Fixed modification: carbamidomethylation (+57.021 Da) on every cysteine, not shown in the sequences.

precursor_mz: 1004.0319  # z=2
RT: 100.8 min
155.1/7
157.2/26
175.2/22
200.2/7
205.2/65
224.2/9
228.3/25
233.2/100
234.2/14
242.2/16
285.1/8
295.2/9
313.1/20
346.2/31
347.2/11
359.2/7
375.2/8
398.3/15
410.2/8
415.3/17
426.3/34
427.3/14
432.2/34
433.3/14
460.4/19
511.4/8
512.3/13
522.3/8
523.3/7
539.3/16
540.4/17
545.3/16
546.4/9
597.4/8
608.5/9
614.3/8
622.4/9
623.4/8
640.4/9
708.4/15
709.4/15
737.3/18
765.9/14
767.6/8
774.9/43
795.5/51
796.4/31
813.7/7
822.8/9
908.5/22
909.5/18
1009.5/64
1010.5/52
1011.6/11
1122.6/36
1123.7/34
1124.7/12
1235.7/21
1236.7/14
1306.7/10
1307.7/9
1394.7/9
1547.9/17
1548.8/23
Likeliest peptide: TMLNPGSALLTLSYLGAER
Chance of being right: 99%
Not ruled out: n/a
Mods: none
Chemical formula: C88H147N23O28S
Share of listed intensity explained: 60%
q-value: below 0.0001
Residues the ladder does not order: T1-M2, P5-G6, A17-E18
Annotated peaks: 175.2 is y1 +R; 375.2 is y3 +AE; 432.2 is y4 +G; 545.3 is y5 +L; 708.4 is y6 +Y; 795.5 is y7 +S; 908.5 is y8 +L; 1009.5 is y9 +T; 1122.6 is y10 +L; 1235.7 is y11 +L; 1306.7 is y12 +A; 1547.9 is y15 +PGS; 774.9 is y15++; 233.2 is b2 +TM; 346.2 is b3 +L; 460.4 is b4 +N; 614.3 is b6 +PG; 157.2 is y1-H2O; 539.3 is b5-H2O; 540.4 is b5-NH3; 597.4 is b6-NH3; 205.2 is a2; 796.4 is y7 M+1; 1010.5 is y9 M+1; 1236.7 is y11 M+1; 1307.7 is y12 M+1

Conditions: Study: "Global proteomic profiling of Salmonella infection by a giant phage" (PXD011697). Conditions of this sample: organism: Salmonella enterica serovar Typhimurium; material: cells; medium: M9CA medium with glucose. Digestion of the proteins employed trypsin. Analysis was carried out on Orbitrap Fusion Lumos. Fragment tolerance: 0.5 m/z.